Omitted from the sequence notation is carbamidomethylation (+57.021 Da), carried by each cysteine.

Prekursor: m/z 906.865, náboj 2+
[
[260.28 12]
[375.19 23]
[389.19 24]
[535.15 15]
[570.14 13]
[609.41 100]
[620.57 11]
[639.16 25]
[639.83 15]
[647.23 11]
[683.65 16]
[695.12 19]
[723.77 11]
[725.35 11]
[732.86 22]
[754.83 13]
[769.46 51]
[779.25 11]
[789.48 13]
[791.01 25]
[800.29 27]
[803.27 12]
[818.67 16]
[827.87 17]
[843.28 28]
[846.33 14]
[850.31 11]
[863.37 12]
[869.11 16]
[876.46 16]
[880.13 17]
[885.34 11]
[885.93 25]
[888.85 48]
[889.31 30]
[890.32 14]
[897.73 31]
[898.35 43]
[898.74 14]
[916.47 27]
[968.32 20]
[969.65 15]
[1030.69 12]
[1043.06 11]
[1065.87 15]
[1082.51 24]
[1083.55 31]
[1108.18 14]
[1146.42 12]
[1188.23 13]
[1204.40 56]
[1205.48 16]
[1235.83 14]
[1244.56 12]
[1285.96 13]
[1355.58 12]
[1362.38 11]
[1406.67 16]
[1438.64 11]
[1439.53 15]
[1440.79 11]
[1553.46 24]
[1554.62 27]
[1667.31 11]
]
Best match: (fo)-YGTGYCDAQCPHDLK
Chance of being right: 0.90
Elemental formula: C76H109N21O27S2 | Theoretical neutral mass: 1811.7243 Da | Share of listed intensity explained: 35% | Neutral mass: 1811.715 Da
Marked peaks: 609.41 [y5]; 1204.40 [b10]; 769.46 [y6]; 1083.55 [y9]; 1554.62 [b13 iso1]; 916.47 [b8]; 1553.46 [b13]; 389.19 [b4-H2O]; 375.19 [y3]; 968.32 [y8]; 1205.48 [b10 iso1]; 1406.67 [y11]; 570.14 [b5]; 260.28 [y2]; 1438.64 [b12]

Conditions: Species: Prymnesium parvum. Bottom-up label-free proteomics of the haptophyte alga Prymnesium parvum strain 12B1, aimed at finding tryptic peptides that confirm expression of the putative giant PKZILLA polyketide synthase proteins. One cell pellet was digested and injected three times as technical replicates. Sample details: strain: 12B1; material: lyophilized cell pellet; extract: tryptic peptides (urea/SDS lysate). Proteins were cut into peptides with trypsin. Instrument = Orbitrap Fusion; fragmentation = CID. Fragment masses are of low resolution, good to about 0.5 m/z.